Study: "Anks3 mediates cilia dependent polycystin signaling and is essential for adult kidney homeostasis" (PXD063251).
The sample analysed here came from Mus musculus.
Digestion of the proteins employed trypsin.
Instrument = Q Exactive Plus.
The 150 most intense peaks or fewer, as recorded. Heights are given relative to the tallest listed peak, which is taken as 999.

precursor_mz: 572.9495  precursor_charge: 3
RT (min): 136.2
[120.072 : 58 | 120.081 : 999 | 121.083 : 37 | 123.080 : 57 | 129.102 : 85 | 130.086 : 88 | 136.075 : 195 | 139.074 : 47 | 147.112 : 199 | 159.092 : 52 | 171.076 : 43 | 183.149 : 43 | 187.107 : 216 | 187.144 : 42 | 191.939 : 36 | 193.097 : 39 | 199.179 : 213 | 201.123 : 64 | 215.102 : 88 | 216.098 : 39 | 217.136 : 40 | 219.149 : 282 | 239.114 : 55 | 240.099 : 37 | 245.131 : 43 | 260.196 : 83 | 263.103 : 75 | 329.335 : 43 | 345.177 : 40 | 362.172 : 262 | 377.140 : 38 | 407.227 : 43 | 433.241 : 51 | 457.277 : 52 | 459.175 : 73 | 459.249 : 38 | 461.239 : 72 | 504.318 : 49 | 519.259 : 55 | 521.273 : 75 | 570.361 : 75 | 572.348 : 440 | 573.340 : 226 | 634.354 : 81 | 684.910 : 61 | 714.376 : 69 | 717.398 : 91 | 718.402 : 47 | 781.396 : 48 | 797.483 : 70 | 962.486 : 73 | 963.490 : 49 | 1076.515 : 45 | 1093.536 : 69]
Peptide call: VFDVVNFDM(+15.99)INM(+15.99)LK
Match probability: 99%
Calculated monoisotopic mass: 1715.8263 Da | Source protein: Peptidylprolyl isomerase domain and WD repeat-containing protein 1 (Ppwd1, Q8CEC6) | Taxon: Mus musculus | Measured neutral mass: 1715.827 Da | Order taken from the database: V1-D3, V5-D8
Ions assigned:
120.081,imm F
219.149,a2+
362.172,b3+
187.107,int DV-CO
147.112,y1+
717.398,y6-CH4SO+
215.102,int DV
130.086,y1-NH3+
129.102,y1-H2O+
260.196,y2+
634.354,y5+
263.103,int FD
521.273,y4+
570.361,y5-CH4SO+
461.239,b4+
1093.536,y9-CH4SO+
457.277,y4-CH4SO+
433.241,a4+
781.396,y6+
718.402,y6-CH4SO+ iso1
407.227,y3+
121.083,imm F iso1